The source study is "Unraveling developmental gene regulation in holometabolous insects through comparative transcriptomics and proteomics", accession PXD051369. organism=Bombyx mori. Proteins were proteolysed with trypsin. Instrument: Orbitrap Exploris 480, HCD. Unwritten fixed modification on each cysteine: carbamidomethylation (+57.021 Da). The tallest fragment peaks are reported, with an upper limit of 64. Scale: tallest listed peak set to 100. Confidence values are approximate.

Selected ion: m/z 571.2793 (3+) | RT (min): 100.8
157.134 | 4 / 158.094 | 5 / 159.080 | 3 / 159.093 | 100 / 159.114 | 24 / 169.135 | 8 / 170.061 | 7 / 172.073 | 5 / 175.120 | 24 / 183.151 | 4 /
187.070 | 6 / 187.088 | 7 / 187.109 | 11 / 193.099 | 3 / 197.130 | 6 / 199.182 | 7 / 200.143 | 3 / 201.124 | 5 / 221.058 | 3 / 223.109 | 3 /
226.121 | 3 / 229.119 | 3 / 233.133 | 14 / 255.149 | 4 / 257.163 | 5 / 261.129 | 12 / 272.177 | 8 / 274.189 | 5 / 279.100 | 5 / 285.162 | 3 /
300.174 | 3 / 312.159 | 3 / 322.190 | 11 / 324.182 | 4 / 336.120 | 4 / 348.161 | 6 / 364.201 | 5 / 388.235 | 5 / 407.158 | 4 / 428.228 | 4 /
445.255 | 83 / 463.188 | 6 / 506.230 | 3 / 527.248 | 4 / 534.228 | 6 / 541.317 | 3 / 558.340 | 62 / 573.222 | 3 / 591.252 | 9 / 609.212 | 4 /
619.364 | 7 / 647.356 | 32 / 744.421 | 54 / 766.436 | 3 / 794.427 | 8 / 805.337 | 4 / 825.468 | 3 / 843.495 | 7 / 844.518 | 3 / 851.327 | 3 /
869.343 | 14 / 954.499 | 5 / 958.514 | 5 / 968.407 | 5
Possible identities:
* M(ox)LSDAGYDVWLGNVR | 99%
Molecular formula: C75H114N20O24S
Mass error: +7.3 ppm
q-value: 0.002
Source protein: Egg-specific protein (693022, Q17219)
Position in protein: 261-275
Protein's organism: Bombyx mori
Neutral mass: 1710.816 Da
Marked peaks: 158.094 [y1-NH3+]; 159.093 [imm. W]; 172.073 [internal-GN]; 175.120 [y1+]; 197.130 [b2-CH4SO+]; 201.124 [internal-LS]; 233.133 [a2+]; 257.163 [y2-NH3+]; 261.129 [b2+]; 272.177 [internal-WL-CO]; 274.189 [y2+]; 279.100 [internal-YD]; 300.174 [internal-WL]; 336.120 [internal-GYD]; 348.161 [b3+]; 364.201 [y6-NH3++]; 388.235 [y3+]; 407.158 [internal-DAGY]; 428.228 [y4-NH3+]; 445.255 [y4+]; 463.188 [b4+]; 506.230 [a5+]; 527.248 [b6-CH4SO+]; 534.228 [b5+]; 541.317 [y5-NH3+]; 558.340 [y5+]; 591.252 [b6+]; 744.421 [y6+]; 805.337 [b8-CH4SO+]; 843.495 [y7+]; 851.327 [b8-H2O+]; 869.343 [b8+]; 958.514 [y8+]; 968.407 [b9+]